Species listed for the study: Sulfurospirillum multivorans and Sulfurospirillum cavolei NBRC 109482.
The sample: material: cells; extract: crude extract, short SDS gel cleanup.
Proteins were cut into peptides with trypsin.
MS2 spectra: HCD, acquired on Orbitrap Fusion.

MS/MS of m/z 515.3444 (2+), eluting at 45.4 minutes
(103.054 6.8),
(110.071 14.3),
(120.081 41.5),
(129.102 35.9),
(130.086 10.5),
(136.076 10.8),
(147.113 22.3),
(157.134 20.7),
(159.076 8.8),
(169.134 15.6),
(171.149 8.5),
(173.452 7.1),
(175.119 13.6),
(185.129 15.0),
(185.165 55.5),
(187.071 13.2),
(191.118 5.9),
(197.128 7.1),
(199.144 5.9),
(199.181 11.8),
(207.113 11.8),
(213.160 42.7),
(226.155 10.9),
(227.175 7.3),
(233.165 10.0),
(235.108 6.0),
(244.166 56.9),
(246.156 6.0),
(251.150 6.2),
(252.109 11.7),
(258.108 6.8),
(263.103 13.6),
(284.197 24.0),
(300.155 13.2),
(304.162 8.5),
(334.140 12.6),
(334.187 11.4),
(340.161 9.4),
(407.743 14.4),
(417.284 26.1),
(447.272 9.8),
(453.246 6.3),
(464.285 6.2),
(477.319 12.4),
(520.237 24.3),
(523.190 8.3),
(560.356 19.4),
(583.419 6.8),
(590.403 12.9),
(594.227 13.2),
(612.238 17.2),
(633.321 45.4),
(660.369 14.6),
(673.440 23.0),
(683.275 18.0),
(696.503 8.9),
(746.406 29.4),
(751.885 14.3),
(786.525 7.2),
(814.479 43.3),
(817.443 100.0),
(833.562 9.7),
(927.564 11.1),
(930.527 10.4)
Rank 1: PVHILIIPK [99%]
Chemical formula: C51H88N12O10 | Calculated monoisotopic mass: 1028.6746 Da | Intensity explained: 28% | Backbone bonds with an ion: 7 of 8 | Neutral mass: 1028.674 Da
Fragment ions: H immonium = 110.071, y1-H2O = 129.102, y1-NH3 = 130.086, y1 = 147.113, a2 = 169.134, b2 = 197.128, y2-H2O = 226.155, y2 = 244.166, b3 = 334.187, y7++ = 417.284, b4 = 447.272, HILI internal = 477.319, b5 = 560.356, y5 = 583.419, b6 = 673.440, y6 = 696.503, b7 = 786.525, y7 = 833.562